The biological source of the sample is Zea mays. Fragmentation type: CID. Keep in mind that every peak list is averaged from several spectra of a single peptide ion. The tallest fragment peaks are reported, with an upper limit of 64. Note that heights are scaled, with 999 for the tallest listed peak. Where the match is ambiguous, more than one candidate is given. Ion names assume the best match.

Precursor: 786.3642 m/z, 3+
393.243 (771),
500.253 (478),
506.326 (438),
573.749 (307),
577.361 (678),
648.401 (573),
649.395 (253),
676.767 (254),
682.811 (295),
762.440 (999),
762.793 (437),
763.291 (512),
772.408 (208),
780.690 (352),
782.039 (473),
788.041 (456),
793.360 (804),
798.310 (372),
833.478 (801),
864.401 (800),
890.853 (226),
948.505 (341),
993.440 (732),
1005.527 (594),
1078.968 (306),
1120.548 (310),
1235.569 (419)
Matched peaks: 393.24 y3 | 506.33 y4 | 577.36 y5 | 648.40 y6 | 762.44 y7 | 833.48 y8 | 948.51 y9 | 1005.53 y10 | 1120.55 y11 | 1235.57 y12 | 682.81 y13++ | 1078.97 y20++ | 793.36 b7 | 864.40 b8 | 993.44 b9 | 676.77 b12++ | 762.79 b14++ | 798.31 b15++ | 890.85 b17++ | 649.40 y6 M+1 | 763.29 b14++ M+1
First choice: SLDKEGYAEEDDGDANAAIFVK
Estimated confidence: 99%
Other possibilities: n/a
Calculated monoisotopic mass: 2356.0707 Da
Matched intensity: 83%
Backbone bonds with an ion: 14 of 21